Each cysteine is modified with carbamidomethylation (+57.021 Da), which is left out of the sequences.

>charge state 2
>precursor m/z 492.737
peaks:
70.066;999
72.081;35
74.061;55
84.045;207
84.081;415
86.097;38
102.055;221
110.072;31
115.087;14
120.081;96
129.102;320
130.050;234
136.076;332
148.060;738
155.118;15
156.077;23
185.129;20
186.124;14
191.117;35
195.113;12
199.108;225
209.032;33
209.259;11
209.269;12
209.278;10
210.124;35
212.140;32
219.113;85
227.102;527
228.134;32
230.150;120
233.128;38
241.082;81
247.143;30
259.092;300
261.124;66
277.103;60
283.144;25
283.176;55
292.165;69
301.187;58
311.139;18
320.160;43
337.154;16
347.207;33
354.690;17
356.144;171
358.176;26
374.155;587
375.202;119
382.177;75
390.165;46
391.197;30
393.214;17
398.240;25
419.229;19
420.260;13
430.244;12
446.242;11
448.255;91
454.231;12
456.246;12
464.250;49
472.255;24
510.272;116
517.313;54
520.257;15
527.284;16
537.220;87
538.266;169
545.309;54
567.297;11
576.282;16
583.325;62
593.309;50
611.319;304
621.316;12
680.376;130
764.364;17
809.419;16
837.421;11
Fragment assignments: y1 = 148.060 | y2 = 277.103 | y3 = 374.155 | y4 = 537.220 | b2 = 230.150 | b3 = 301.187 | b4 = 448.255 | b5 = 611.319 | b6^2 = 354.690 | b7 = 837.421 | y1-H2O = 130.050 | y2-H2O = 259.092 | y3-H2O = 356.144 | b2-H2O = 212.140 | b3-H2O = 283.176 | b4-H2O = 430.244 | b5-H2O = 593.309 | a1 = 74.061 | a4 = 420.260 | a5 = 583.325 | a7 = 809.419 | int AF-CO = 191.117 | int PE-CO = 199.108 | int AF = 219.113 | int PE = 227.102 | int YP-CO = 233.128 | int YP = 261.124 | int FY-CO = 283.144 | int FY = 311.139 | int KAF = 347.207 | int AFY = 382.177 | int YPE = 390.165 | int KAFY = 510.272 | Imm-P = 70.066 | Imm-E-H2O = 84.045 | Imm-K-NH3 = 84.081 | Imm-E = 102.055 | Imm-F = 120.081 | Imm-Y = 136.076
Proposed peptide: TKAFYPEE (confidence 99%)
Modified residues: none
Explained intensity: 79%
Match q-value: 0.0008
Taxon: Homo sapiens
Neutral mass: 983.459 Da
Residues whose order the peaks leave open: T1-K2

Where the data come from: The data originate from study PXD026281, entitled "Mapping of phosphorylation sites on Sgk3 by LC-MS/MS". The sample analysed here came from Homo sapiens. The study maps phosphorylation sites on recombinant human Sgk3 kinase purified from two expression hosts, insect Sf9 cells and human HEK 293T cells, to check stimulation loop, turn motif and hydrophobic motif phosphorylation. Each purified protein was digested with GluC and analysed by LC-MS/MS. Sample details: strain: HEK 293T cells (expression host); material: purified recombinant Sgk3 protein; extract: GluC digest. The proteins underwent Glu-C digestion. Analysis was carried out on Q Exactive. Charge deconvolution was applied to those fragments whose charge was readable.